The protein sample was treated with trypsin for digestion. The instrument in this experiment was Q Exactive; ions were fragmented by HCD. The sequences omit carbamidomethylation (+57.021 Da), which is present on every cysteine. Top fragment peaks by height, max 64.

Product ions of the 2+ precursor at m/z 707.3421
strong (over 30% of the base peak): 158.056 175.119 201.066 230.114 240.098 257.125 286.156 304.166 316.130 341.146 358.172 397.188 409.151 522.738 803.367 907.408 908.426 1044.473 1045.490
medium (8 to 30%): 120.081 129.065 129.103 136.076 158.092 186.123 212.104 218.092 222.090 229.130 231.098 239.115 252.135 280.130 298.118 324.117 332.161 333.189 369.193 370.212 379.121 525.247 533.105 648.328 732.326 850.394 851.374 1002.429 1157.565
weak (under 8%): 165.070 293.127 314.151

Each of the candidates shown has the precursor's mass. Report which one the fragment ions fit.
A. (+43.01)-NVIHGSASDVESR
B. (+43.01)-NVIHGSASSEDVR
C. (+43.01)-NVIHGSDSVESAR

Answer: C ((+43.01)-NVIHGSDSVESAR).

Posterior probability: 90%
Fragment annotation:
| m/z | ion |
|---|---|
| 175.119 | y1 |
| 333.189 | y3 |
| 648.328 | y6 |
| 850.394 | y8 |
| 907.408 | y9 |
| 1044.473 | y10 |
| 522.738 | y10²⁺ |
| 1157.565 | y11 |
| 158.056 | b1 |
| 257.125 | b2 |
| 370.212 | b3 |
| 158.092 | y1-NH3 |
| 239.115 | b2-H2O |
| 240.098 | b2-NH3 |
| 229.130 | a2 |